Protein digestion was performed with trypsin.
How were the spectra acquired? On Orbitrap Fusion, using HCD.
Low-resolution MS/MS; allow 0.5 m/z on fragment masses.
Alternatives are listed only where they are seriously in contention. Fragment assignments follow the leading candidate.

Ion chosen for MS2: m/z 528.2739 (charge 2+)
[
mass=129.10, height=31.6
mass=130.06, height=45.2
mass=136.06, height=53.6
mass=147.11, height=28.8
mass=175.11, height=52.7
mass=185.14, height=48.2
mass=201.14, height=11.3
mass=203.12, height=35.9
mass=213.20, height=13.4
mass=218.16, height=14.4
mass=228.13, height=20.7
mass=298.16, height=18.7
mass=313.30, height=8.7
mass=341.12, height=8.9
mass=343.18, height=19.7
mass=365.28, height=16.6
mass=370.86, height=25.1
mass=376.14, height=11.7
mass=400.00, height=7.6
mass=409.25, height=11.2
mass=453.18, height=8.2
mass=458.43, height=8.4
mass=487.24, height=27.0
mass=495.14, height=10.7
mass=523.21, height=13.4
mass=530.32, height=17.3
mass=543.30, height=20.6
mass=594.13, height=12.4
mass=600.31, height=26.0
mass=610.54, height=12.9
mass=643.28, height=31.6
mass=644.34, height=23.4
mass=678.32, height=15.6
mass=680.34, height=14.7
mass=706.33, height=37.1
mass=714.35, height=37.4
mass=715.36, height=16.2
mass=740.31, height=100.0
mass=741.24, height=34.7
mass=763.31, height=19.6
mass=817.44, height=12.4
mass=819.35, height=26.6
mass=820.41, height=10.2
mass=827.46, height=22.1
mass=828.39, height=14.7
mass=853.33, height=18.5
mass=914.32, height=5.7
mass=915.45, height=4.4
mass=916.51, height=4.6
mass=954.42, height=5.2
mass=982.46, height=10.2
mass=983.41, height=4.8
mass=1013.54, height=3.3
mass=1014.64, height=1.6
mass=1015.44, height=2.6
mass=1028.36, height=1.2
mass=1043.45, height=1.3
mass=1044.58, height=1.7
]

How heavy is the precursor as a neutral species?
Result 1054.533 Da; calc: (m/z − 1.00728) × 2.

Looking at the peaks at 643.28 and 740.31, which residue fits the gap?
The difference is 97.03, which corresponds to proline (P), residue mass 97.05.

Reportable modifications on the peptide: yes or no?
No, none.

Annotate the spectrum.
mz,ion
147.11,y1
218.16,y2
365.28,y3
643.28,y5
740.31,y6
370.86,y6^2
853.33,y7
954.42,y8
203.12,b2
129.10,y1-H2O
130.06,y1-NH3
201.14,y2-NH3
313.30,y5-H2O^2
185.14,b2-H2O
298.16,b3-H2O
175.11,a2
136.06,imm. Y
741.24,y6+i

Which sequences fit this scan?
TTIPDYFAK
Certainty: 99%
Other contenders: none